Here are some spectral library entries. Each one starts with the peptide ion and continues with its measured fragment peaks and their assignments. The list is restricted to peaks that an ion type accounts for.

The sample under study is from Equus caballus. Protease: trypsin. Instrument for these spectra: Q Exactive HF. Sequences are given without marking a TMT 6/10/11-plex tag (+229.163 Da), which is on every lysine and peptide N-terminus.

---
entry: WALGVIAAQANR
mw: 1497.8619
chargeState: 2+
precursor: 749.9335
peaks:
- [112.087, 5, "imm. R-NH3"]
- [158.092, 6, "y1-NH3"]
- [159.092, 9, "imm. W"]
- [175.119, 31, "y1"]
- [230.170, 100, "whole tag"]
- [272.135, 6, "y2-NH3"]
- [388.255, 14, "a1"]
- [416.249, 25, "b1"]
- [450.255, 5, "y9++"]
- [459.292, 4, "a2"]
- [487.286, 20, "b2"]
- [600.371, 9, "b3"]
- [630.332, 5, "y6"]
- [657.392, 13, "b4"]
- [743.416, 6, "y7"]
- [756.460, 21, "b5"]
- [869.545, 10, "b6"]
- [899.505, 17, "y9"]
- [940.580, 7, "b7"]
- [1012.587, 13, "y10"]
- [1083.626, 21, "y11"]
ID confidence: very high, 99%

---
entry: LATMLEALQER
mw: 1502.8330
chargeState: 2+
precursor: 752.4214
peaks:
- [112.087, 5, "imm. R-NH3"]
- [158.092, 13, "y1-NH3"]
- [175.119, 50, "y1"]
- [230.170, 100, "whole tag"]
- [304.162, 8, "y2"]
- [314.171, 6, "LEA internal"]
- [315.259, 29, "a1"]
- [343.254, 37, "b1"]
- [386.297, 6, "a2"]
- [414.291, 27, "b2"]
- [415.193, 6, "y3-NH3"]
- [515.339, 20, "b3"]
- [616.341, 28, "y5"]
- [646.379, 27, "b4"]
- [745.382, 7, "y6"]
- [759.463, 19, "b5"]
- [858.468, 10, "y7"]
- [888.506, 36, "b6"]
- [959.544, 29, "b7"]
- [989.508, 11, "y8"]
- [1072.628, 12, "b8"]
- [1090.556, 20, "y9"]
- [1161.593, 40, "y10"]
ID confidence: very high, 99%